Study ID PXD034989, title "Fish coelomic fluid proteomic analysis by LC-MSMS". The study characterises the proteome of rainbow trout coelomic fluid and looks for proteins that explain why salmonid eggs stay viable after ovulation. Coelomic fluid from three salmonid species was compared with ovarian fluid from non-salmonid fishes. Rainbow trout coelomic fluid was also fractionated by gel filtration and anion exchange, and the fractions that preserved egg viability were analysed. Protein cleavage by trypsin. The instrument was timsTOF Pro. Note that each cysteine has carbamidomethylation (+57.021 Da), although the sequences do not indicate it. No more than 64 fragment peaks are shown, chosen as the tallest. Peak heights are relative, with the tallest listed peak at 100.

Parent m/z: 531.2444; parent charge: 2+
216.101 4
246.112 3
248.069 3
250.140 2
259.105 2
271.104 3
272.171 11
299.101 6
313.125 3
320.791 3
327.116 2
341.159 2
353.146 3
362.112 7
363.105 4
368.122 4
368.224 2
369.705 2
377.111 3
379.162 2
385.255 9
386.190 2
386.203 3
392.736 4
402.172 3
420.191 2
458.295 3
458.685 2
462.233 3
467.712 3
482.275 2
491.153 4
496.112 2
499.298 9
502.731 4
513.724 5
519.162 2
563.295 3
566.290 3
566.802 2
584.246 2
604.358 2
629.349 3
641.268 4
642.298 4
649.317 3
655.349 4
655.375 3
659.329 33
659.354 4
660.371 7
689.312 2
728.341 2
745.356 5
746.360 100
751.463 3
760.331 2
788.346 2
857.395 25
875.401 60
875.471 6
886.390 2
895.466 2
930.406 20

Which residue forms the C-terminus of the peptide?
Arginine, symbol R.

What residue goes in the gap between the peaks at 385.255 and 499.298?
The gap is 114.043, which matches asparagine (N), residue mass 114.043.

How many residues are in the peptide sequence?
8 residues in total.

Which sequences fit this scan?
WESCNIPR
Certainty: 0.99

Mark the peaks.
248.069  SC internal
272.171  y_2
362.112  SCN internal
368.224  y_3-NH3
377.111  ESC internal
385.255  y_3
482.275  y_4-NH3
491.153  ESCN internal
499.298  y_4
642.298  y_5-NH3
659.329  y_5
746.360  y_6
857.395  y_7-H2O
875.401  y_7